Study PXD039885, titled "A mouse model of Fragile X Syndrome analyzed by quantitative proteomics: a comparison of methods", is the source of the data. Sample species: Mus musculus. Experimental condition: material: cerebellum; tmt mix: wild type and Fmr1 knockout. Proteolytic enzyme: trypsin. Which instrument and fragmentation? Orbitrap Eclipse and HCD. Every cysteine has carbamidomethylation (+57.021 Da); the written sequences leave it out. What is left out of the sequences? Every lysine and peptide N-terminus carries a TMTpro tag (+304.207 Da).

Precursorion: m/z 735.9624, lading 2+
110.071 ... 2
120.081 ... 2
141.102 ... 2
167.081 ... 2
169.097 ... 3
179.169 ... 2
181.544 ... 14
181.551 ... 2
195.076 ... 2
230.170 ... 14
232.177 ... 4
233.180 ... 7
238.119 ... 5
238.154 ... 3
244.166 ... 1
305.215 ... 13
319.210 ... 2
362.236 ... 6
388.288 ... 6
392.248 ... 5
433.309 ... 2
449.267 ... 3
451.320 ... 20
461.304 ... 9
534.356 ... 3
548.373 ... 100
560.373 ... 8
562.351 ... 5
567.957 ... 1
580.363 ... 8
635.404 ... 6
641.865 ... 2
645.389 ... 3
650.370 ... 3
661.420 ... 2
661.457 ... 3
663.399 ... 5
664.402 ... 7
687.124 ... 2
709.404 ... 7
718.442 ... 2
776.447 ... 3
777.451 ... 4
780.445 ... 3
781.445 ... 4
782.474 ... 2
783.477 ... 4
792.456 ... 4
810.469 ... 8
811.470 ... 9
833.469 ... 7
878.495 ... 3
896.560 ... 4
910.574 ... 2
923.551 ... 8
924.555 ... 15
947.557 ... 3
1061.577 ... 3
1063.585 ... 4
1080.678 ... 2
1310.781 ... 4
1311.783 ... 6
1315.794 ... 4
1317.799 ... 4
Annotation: 451.32 = y1 +K, 548.37 = y2 +P, 661.46 = y3 +L, 392.25 = b1 +S, 449.27 = b2 +G, 562.35 = b3 +L, 663.40 = b4 +T, 810.47 = b5 +F, 923.55 = b6 +L, 433.31 = y1-H2O, 645.39 = b4-H2O, 792.46 = b5-H2O, 534.36 = a3, 635.40 = a4, 782.47 = a5, 120.08 = imm. F, 305.22 = intact tag
Proposed sequence: SGLTFLPK, probability 99%
Chemical formula: C57[13C]14H117N11[15N]4O17
Calculated monoisotopic mass: 1469.9103 Da
Share of listed intensity explained: 47%
Source protein: GPI inositol-deacylase (Pgap1, Q3UUQ7)
Species: Mus musculus
Measured neutral mass: 1469.910 Da